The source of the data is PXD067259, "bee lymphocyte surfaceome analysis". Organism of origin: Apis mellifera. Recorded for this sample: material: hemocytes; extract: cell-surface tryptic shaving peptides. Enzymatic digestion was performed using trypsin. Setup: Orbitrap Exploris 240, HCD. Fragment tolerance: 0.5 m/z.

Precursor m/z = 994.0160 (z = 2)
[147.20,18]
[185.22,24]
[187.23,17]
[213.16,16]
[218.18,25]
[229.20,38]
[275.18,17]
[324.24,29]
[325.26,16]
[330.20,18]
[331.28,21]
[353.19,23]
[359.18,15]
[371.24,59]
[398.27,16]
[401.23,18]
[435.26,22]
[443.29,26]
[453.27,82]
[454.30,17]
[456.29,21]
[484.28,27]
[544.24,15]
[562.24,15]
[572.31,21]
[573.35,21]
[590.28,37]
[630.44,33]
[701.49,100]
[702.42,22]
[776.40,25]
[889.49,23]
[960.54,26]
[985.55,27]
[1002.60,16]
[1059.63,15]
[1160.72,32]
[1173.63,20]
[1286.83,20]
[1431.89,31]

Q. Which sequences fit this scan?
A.
- EWHHWLIGNIPGSEIAK, very strong

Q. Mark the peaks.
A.
147.20	y1
218.18	y2
331.28	y3
701.49	y7
985.55	y10
453.27	b3
590.28	b4
776.40	b5
889.49	b6
1002.60	b7
1059.63	b8
1173.63	b9
1286.83	b10
443.29	y4-NH3
484.28	y10-H2O^2
435.26	b3-H2O
572.31	b4-H2O
562.24	a4
454.30	b3 iso1
702.42	y7 iso1

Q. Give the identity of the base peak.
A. The signal at m/z 701.49 corresponds to y7, namely the last 7 residues (PGSEIAK), charge 1+.